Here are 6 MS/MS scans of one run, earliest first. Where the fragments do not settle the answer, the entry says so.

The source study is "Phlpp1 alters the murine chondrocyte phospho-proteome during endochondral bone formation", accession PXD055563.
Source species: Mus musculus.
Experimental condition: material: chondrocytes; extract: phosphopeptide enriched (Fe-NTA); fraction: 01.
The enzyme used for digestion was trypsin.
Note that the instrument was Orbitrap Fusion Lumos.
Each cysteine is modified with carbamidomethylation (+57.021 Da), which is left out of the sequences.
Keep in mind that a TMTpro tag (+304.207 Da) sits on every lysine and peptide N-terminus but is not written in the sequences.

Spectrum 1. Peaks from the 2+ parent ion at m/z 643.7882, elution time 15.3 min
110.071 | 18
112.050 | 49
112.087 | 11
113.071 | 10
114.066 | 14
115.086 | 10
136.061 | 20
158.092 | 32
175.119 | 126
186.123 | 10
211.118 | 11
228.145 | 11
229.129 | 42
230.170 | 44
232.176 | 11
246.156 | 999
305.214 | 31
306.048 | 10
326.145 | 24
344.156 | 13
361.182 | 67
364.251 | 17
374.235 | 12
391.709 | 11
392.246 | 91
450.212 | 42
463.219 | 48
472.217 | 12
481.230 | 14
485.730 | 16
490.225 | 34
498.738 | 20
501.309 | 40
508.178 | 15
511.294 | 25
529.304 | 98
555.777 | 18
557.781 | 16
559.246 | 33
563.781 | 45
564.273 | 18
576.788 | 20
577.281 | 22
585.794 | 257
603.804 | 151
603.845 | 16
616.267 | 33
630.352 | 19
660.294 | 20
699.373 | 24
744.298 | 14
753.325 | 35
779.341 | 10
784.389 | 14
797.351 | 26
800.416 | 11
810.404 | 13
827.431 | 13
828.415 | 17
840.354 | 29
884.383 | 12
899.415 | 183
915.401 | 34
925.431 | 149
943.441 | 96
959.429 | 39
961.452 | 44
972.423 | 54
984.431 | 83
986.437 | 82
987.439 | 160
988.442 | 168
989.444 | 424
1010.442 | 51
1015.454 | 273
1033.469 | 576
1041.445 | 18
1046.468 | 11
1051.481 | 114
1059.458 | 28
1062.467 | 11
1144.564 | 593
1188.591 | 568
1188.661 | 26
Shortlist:
#1 SHTS[Phospho]EDAR | very strong, 98%
Monoisotopic mass: 1285.5624 Da
Explained intensity: 28%
Stretches of unproven order: none
Peaks accounted for:
  110.071 Imm-H
  112.087 Imm-R-NH3
  158.092 y1-NH3+
  175.119 y1+
  228.145 y2-H2O+
  229.129 y2-NH3+
  246.156 y2+
  305.214 intact tag
  344.156 y3-NH3+
  361.182 y3+
  364.251 a1+
  392.246 b1+
  472.217 y4-H2O+
  490.225 y4+
  501.309 a2+
  511.294 b2-H2O+
  529.304 b2+
  559.246 y5-H3PO4+
  630.352 b3+
  660.294 y6-H3PO4+
  699.373 b4-H3PO4+
  779.341 b4-H2O+
  797.351 b4+
  828.415 b5-H3PO4+
  943.441 b6-H3PO4+

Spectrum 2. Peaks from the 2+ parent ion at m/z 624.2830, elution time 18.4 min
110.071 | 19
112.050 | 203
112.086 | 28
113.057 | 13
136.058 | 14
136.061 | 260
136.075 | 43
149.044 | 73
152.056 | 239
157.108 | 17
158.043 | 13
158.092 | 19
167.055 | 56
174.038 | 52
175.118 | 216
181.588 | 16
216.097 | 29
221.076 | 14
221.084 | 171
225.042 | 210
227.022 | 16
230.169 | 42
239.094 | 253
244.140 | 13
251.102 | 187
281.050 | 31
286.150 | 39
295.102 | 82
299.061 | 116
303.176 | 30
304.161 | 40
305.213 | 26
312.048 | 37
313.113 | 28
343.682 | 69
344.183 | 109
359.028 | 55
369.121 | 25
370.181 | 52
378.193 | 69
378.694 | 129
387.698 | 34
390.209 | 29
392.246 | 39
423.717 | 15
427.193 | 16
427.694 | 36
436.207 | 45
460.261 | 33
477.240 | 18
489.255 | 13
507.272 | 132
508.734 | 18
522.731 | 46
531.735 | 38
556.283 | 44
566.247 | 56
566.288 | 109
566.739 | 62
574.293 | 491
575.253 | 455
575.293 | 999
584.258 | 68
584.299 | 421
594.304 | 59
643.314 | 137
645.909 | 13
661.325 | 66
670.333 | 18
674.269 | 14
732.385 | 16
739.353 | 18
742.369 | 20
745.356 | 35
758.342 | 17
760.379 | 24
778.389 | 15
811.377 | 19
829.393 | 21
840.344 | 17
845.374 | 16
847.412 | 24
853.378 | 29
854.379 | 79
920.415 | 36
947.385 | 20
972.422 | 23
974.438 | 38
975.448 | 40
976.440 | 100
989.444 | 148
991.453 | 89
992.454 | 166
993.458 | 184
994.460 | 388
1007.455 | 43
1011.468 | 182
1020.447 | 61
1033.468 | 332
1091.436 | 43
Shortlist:
#1 SDS[Phospho]PSSQR | very strong, 99%
Monoisotopic mass: 1246.5516 Da
Explained intensity: 26%
Stretches of unproven order: none
Peaks accounted for:
  112.086 Imm-R-NH3
  157.108 y1-H2O+
  158.092 y1-NH3+
  175.118 y1+
  286.150 y2-NH3+
  303.176 y2+
  305.213 intact tag
  390.209 y3+
  392.246 b1+
  477.240 y4+
  507.272 b2+
  556.283 y5-H2O+
  574.293 y5+
  575.293 precursor-H3PO4++
  643.314 y6-H3PO4+
  674.269 b3+
  758.342 y7-H3PO4+
  760.379 b5-H3PO4+
  840.344 b5-H2O+
  847.412 b6-H3PO4+

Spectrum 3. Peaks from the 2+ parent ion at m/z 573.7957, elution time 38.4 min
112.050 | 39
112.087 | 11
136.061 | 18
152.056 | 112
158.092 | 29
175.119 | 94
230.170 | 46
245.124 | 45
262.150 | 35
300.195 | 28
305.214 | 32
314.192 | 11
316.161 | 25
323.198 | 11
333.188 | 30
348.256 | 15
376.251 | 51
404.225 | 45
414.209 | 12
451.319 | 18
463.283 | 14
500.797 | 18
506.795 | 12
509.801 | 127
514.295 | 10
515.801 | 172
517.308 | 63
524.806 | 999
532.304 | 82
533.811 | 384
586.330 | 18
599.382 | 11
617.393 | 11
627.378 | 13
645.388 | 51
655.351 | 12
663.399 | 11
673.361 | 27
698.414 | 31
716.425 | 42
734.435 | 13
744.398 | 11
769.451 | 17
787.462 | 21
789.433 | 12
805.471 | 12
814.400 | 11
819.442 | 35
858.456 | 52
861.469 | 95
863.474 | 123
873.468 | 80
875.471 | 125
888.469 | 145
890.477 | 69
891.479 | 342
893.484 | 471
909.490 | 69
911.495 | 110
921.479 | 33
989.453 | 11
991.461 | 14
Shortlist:
#1 ASS[Phospho]IAASR | moderate, 80%
#2 ASS[Phospho]LAASR | very weak, 15%
Peaks accounted for for the leading candidate:
  112.087 Imm-R-NH3
  158.092 y1-NH3+
  175.119 y1+
  245.124 y2-NH3+
  262.150 y2+
  305.214 intact tag
  316.161 y3-NH3+
  333.188 y3+
  348.256 a1+
  376.251 b1+
  404.225 y4+
  463.283 b2+
  517.308 y5+
  524.806 precursor-H3PO4++
  532.304 b3-H3PO4+
  586.330 y6-H3PO4+
  645.388 b4-H3PO4+
  673.361 y7-H3PO4+
  716.425 b5-H3PO4+
  787.462 b6-H3PO4+
  814.400 b5+

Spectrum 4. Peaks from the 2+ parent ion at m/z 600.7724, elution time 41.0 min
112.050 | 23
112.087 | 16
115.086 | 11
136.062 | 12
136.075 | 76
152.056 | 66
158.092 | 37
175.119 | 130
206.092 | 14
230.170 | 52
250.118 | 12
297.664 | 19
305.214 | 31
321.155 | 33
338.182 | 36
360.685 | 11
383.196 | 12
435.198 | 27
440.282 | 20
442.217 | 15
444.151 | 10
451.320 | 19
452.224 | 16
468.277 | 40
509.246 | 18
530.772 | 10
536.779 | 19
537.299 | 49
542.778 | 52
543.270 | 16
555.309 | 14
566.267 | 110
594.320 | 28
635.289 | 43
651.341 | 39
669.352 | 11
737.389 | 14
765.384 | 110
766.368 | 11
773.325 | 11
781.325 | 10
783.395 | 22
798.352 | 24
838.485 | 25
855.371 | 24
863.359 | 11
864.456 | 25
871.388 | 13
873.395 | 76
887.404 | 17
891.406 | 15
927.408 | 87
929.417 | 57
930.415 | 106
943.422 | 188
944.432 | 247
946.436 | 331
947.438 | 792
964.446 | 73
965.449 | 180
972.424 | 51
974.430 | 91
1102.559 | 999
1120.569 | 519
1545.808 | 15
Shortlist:
#1 YS[Phospho]GGNYR | very strong, 99%
Monoisotopic mass: 1199.5297 Da
Explained intensity: 16%
Stretches of unproven order: none
Peaks accounted for:
  112.087 Imm-R-NH3
  136.075 Imm-Y
  158.092 y1-NH3+
  175.119 y1+
  305.214 intact tag
  321.155 y2-NH3+
  338.182 y2+
  435.198 y3-NH3+
  440.282 a1+
  452.224 y3+
  468.277 b1+
  509.246 y4+
  537.299 b2-H3PO4+
  566.267 y5+
  594.320 b3-H3PO4+
  651.341 b4-H3PO4+
  765.384 b5-H3PO4+
  863.359 b5+

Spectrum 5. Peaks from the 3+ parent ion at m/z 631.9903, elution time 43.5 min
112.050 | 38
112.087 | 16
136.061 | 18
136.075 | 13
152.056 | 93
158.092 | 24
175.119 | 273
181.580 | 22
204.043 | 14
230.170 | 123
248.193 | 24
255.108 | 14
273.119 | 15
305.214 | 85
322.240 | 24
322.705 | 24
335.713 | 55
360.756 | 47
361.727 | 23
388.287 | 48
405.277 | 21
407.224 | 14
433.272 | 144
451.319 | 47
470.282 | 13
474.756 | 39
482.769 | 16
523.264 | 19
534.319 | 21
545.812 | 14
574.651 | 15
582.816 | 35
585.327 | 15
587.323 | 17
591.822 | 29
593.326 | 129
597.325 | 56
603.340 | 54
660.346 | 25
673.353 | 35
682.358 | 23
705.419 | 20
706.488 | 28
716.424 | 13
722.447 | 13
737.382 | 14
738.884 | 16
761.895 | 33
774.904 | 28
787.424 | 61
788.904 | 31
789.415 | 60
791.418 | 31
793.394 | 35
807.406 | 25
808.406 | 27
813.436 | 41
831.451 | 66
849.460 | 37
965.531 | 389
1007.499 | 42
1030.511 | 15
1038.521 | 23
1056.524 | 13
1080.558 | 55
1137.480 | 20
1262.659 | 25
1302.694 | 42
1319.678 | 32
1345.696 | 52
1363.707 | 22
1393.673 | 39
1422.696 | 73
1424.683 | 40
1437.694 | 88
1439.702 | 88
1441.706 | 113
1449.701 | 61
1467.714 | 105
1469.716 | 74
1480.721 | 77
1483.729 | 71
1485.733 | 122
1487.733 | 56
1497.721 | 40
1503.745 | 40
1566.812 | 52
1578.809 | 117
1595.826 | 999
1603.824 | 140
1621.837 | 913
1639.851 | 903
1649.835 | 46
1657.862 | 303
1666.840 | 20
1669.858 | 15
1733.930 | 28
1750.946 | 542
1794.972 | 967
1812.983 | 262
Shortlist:
#1 QTS[Phospho]LDNEKDR | very strong, 98%
Monoisotopic mass: 1892.9490 Da
Explained intensity: 15%
Stretches of unproven order: N6-E7, K8-D9
Peaks accounted for:
  112.087 Imm-R-NH3
  158.092 y1-NH3+
  175.119 y1+
  273.119 y2-NH3+
  305.214 intact tag
  361.727 y3++
  405.277 a1+
  433.272 b1+
  474.756 y5-NH3++
  534.319 b2+
  597.325 y7++
  603.340 b3-H3PO4+
  682.358 y9-H3PO4++
  705.419 y3-NH3+
  716.424 b4-H3PO4+
  722.447 y3+
  791.418 internal DNEK
  831.451 b5-H3PO4+
  965.531 y5+
  1080.558 y6+
  1262.659 y8-H3PO4+
  1363.707 y9-H3PO4+

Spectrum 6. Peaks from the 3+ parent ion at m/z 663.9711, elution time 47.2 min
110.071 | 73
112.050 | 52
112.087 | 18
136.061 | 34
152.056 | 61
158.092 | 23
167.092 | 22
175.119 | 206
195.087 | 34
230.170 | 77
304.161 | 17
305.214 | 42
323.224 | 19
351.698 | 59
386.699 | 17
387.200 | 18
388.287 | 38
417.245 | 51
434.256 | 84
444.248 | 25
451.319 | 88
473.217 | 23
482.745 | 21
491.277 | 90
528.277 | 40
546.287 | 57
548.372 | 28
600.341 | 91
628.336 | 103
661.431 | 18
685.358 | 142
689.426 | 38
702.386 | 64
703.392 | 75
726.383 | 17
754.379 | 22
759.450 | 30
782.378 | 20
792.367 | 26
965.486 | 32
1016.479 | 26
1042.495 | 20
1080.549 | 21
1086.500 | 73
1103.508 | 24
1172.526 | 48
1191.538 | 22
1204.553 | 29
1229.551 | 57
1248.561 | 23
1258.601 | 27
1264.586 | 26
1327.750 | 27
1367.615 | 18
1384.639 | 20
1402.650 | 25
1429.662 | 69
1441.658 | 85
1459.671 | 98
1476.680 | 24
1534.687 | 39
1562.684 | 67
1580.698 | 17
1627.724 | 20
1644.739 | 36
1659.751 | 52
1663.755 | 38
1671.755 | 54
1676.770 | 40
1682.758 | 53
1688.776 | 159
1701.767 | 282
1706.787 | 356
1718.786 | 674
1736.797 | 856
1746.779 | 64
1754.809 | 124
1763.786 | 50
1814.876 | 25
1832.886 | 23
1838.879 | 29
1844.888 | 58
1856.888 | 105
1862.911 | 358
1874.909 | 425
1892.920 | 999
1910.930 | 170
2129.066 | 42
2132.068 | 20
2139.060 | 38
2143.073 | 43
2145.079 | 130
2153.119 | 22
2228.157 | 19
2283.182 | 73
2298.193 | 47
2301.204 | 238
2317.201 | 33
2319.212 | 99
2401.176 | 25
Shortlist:
#1 EGHGSS[Phospho]SFDRELER | weak, 45%
#2 EGHGSSS[Phospho]FDRELER | weak, 40%
#3 another sequence or form | very weak, 15%
Peaks accounted for for the leading candidate:
  110.071 Imm-H
  112.087 Imm-R-NH3
  158.092 y1-NH3+
  175.119 y1+
  304.161 y2+
  305.214 intact tag
  351.698 y5++
  386.699 b5++
  417.245 y3+
  434.256 b1+
  482.745 y7++
  491.277 b2+
  528.277 y4-H2O+
  546.287 y4+
  600.341 a3+
  628.336 b3+
  685.358 b4+
  702.386 y5+
  754.379 b5-H2O+
  1264.586 y11-H3PO4+